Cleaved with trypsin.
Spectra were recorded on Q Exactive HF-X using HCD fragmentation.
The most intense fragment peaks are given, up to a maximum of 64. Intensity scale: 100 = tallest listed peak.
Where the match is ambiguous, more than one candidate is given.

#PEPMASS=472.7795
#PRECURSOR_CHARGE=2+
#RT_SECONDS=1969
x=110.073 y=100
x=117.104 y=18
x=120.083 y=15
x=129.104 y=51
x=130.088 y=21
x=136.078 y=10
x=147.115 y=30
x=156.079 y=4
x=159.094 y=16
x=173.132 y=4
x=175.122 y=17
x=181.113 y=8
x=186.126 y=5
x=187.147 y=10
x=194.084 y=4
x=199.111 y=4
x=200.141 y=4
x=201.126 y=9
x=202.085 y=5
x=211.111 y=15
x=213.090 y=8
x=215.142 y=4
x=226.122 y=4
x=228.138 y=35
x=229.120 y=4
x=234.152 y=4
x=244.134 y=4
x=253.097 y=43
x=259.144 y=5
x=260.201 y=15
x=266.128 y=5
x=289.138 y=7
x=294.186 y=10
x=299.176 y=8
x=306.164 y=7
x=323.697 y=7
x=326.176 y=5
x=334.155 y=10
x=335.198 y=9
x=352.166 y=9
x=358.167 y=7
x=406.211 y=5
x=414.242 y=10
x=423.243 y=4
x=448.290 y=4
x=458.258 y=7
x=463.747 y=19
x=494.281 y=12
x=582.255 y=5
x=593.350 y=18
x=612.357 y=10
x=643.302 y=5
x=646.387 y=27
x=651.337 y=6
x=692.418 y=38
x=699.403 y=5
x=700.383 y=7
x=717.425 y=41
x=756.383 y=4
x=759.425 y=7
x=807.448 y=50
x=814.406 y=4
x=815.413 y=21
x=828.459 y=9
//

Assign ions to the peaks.
- 129.104: y1-18
- 130.088: y1-17
- 147.115: y1
- 200.141: a2
- 211.111: b2-17
- 228.138: b2
- 299.176: b3
- 323.697: y6(2+)
- 335.198: y3
- 414.242: y8-18(2+)
- 423.243: y8(2+)
- 646.387: y6
- 717.425: y7
- 828.459: y8-17

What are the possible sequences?
VQAPTLSTK
Conf.: very strong
Next best: none found
Apparently also in the isolation window: HDVVAFTR [z=2] - y1 175.122, b2 253.097, b3 352.166, y4 494.281, y5 593.350, y6 692.418, y7 807.448